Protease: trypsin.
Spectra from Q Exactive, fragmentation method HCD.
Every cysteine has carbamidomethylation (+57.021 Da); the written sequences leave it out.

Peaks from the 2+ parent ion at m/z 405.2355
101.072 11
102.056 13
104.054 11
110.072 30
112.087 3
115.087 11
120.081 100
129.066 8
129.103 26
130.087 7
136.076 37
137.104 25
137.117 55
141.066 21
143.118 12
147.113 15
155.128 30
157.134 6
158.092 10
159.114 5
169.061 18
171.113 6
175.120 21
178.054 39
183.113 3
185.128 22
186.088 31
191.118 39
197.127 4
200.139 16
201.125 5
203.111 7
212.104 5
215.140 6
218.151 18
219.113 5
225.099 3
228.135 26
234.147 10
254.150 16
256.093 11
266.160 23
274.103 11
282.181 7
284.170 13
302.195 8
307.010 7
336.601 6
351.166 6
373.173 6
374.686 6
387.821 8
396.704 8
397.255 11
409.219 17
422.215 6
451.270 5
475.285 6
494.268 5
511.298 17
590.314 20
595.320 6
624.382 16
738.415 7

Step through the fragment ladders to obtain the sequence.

Given a precursor m/z of 405.2355 and a charge of 2+, the neutral mass equals 808.456 Da.

Take water plus a proton (19.018) as the start and read the y series from the C-terminus:
y1 155.128: +136.110 = K(+8.01)
y2 284.170: +129.042 = E
y3 397.255: +113.085 = L/I
y4 511.298: +114.043 = N
y5 624.382: +113.084 = L/I
Gap from the last y ion to MH+: 185.08 = a mass that would fit A + N, or G + Q

Combined: [185.08 Da]LNLEK[Label:13C(6)15N(2)]. These steps give only the mass of each gap. Read L as L or I.

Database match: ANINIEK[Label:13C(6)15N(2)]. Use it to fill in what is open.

AN accounts for the 185.08 gap (calc. 185.080).
Peptide mass: 808.453 Da (calculated).

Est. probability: 99%
Peak labels: 102.056 imm. E | 137.117 y1-18 | 155.128 y1 | 158.092 a2 | 169.061 b2-17 | 186.088 b2 | 266.160 y2-18 | 284.170 y2 | 397.255 y3 | 494.268 y4-17 | 511.298 y4 | 624.382 y5